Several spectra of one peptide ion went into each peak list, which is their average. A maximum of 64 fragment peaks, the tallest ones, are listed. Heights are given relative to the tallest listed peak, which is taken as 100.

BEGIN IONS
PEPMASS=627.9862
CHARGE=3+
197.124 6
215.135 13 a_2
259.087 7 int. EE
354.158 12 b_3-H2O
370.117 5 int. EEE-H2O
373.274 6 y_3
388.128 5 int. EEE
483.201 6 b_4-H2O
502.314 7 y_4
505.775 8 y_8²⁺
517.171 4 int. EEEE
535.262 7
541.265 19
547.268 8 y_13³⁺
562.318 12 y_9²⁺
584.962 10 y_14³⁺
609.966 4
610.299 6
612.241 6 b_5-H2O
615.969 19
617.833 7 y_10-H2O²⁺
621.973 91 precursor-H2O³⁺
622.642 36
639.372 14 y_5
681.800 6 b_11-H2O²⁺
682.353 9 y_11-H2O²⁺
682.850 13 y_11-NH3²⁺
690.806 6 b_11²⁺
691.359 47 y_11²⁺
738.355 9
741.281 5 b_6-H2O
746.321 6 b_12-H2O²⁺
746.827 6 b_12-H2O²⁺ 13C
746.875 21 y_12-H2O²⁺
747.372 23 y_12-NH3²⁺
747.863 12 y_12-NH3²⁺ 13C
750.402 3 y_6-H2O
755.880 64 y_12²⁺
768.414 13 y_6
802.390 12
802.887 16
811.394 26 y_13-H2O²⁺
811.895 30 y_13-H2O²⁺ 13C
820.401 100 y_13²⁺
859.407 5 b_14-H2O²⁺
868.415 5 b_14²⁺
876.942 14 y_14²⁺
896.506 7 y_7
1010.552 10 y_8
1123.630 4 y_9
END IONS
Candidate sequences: {"ELEEEELNKEHELLK": 0.99}
Share of listed intensity explained: 83%

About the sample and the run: The analysed material came from Zea mays. The peptide ions were fragmented by CID.